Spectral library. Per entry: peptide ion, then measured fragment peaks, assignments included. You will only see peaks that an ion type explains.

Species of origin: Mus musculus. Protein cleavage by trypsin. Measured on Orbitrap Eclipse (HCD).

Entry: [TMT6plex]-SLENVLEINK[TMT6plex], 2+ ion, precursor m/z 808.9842
186.124 3.1 int NV-CO
214.118 2.2 int NV
215.139 2.2 int LE-CO
230.170 100.0 whole tag
243.134 5.6 int LE
244.093 3.3 int EN
289.207 14.1 a1
317.202 38.9 b1
343.161 2.7 int ENV
357.177 3.5 int LEN
376.276 22.9 y1
402.291 13.8 a2
412.276 2.7 b2-H2O
430.286 20.8 b2
456.245 3.8 int LENV
473.292 4.5 y2-NH3
490.319 27.7 y2
531.334 12.5 a3
559.329 37.5 b3
603.403 19.6 y3
645.377 12.3 a4
673.372 66.5 b4
714.435 3.6 y4-H2O
732.445 15.9 y4
744.445 24.5 a5
755.414 3.1 b5-NH3
772.440 40.1 b5
799.980 2.6 precursor-H2O^2
800.472 3.3 precursor-NH3^2
845.529 19.2 y5
857.529 3.7 a6
885.524 26.4 b6
944.598 5.7 y6
986.572 5.4 a7
997.540 2.7 b7-NH3
1014.566 34.6 b7
1058.640 5.9 y7
1127.651 7.9 b8
1187.683 4.4 y8
1241.693 3.3 b9
1300.766 3.0 y9
Reliability: 0.99

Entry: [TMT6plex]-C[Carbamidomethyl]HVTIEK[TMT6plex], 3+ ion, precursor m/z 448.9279
110.071 49.8 imm(H)
230.170 100.0 whole tag
264.133 15.1 b2^2
355.186 4.9 b4-H2O^2
362.206 24.6 a1
364.191 3.0 b4^2
376.275 63.2 y1
390.201 49.8 b1
487.307 8.1 y2-H2O
499.264 27.8 a2
505.318 28.9 y2
527.259 50.9 b2
618.402 11.0 y3
626.327 3.3 b3
719.449 8.8 y4
Reliability: 0.99

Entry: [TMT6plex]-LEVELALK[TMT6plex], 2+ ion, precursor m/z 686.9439
229.118 3.6 int EV
230.170 100.0 whole tag
243.134 3.4 int EL
315.259 17.7 a1
343.254 24.0 b1
376.276 36.5 y1
444.302 11.4 a2
472.297 47.9 b2
489.360 24.1 y2
543.370 8.0 a3
560.397 23.5 y3
571.365 19.9 b3
672.413 8.7 a4
673.481 17.9 y4
677.938 3.5 precursor-H2O^2
700.407 50.1 b4
784.513 2.8 y5-H2O
785.496 5.1 y5-NH3
802.523 13.9 y5
813.491 33.2 b5
884.528 34.4 b6
901.591 13.9 y6
997.612 11.8 b7
1012.623 3.2 y7-H2O
1030.634 15.8 y7
Reliability: 0.99

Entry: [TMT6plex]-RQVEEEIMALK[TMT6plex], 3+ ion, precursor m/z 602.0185
230.170 90.3 whole tag
371.724 14.0 b4^2
376.275 100.0 y1
386.271 7.2 b1
436.245 24.3 b5^2
489.359 50.8 y2
497.303 11.1 b2-NH3
500.766 63.1 b6^2
557.309 15.6 b7^2
557.810 15.8 b7^2 13C
560.396 52.9 y3
596.371 10.0 b3-NH3
622.829 7.5 b8^2
691.437 33.6 y4
725.414 10.2 b4-NH3
742.441 4.8 b4
804.520 6.5 y5
843.487 5.2 a5
854.456 10.6 b5-NH3
871.483 11.3 b5
972.529 17.4 a6
983.498 13.4 b6-NH3
1000.524 33.7 b6
1085.614 7.9 a7
1113.610 6.7 b7
1114.611 7.7 b7 13C
Reliability: 0.99

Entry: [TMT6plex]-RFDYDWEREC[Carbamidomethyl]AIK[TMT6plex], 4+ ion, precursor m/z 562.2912
120.081 9.9 imm(F)
133.043 7.1 imm(C(cam))
136.076 29.5 imm(Y)
159.092 20.4 imm(W)
193.639 12.1 b1^2
230.170 58.6 whole tag
324.687 95.8 b3^2
376.276 100.0 y1
463.732 65.5 b5^2
489.360 32.2 y2
503.289 11.7 y6^2
516.312 9.2 b2-NH3
556.771 9.9 b6^2
560.397 18.8 y3
567.810 9.8 y7^2
621.293 14.2 b7^2
631.340 37.9 b3-NH3
648.367 10.5 b3
660.850 45.7 y8^2
690.830 13.6 b8-NH3^2
718.364 14.1 y9^2
720.428 10.6 y4
755.352 11.6 b9-NH3^2
799.895 24.2 y10^2
835.368 8.4 b10-NH3^2
849.469 8.2 y5
870.885 7.2 b11-NH3^2
879.398 7.2 b11^2
909.430 16.7 b5-NH3
921.942 8.7 y12-H2O^2
926.456 18.3 b5
Reliability: 0.99